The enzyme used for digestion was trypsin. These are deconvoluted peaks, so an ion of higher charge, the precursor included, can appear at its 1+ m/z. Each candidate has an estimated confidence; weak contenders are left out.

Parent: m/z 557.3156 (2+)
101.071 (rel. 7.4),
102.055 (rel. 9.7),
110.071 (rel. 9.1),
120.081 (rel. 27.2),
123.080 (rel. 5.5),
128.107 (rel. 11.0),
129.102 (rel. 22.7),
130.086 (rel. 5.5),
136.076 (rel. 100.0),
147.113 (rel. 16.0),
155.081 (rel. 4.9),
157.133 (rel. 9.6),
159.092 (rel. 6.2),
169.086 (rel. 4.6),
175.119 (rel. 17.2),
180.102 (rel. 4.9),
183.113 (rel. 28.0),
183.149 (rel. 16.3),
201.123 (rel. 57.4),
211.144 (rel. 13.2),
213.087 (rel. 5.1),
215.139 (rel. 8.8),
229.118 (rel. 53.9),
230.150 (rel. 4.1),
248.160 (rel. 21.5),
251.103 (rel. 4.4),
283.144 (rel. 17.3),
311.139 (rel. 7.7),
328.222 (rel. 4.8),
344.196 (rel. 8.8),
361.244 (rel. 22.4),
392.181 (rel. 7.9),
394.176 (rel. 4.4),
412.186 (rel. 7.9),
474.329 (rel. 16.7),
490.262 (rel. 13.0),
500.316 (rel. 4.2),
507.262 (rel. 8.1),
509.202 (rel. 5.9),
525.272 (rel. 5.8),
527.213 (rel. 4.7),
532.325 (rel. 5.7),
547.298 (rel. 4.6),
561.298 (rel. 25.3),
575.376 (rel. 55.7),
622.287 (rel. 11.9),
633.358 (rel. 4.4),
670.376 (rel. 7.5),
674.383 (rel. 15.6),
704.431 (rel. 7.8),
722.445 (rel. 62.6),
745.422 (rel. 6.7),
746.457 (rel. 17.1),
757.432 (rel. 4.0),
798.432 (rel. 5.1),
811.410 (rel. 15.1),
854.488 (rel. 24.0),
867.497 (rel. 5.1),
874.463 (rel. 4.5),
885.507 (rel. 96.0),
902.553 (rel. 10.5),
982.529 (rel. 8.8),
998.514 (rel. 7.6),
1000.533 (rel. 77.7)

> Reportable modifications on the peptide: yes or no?
Modifications to report: none.

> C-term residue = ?
Lysine, K.

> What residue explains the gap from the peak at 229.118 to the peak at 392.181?
The separation is 163.063, consistent with tyrosine (Y) at residue mass 163.063.

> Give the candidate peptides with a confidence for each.
LDYFTLLTK, probability 0.99

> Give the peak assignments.
  147.11 y1 +K
  248.16 y2 +T
  361.24 y3 +L
  474.33 y4 +L
  575.38 y5 +T
  722.45 y6 +F
  885.51 y7 +Y
  1000.53 y8 +D
  229.12 b2 +LD
  392.18 b3 +Y
  129.10 y1-H2O
  130.09 y1-NH3
  230.15 y2-H2O
  704.43 y6-H2O
  867.50 y7-H2O
  982.53 y8-H2O
  622.29 b5-H2O
  201.12 a2
  215.14 TL internal
  283.14 YF-CO internal
  311.14 YF internal
  328.22 TLL internal
  394.18 YFT-H2O internal
  412.19 YFT internal
  525.27 YFTL internal
  527.21 DYFT internal
  120.08 immonium F
  136.08 immonium Y

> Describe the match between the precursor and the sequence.
m/z calculated: 557.3132. Resulting error: +4.4 ppm.

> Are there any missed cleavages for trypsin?
None.

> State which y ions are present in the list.
y1, y2, y3, y4, y5, y6, y7 and y8.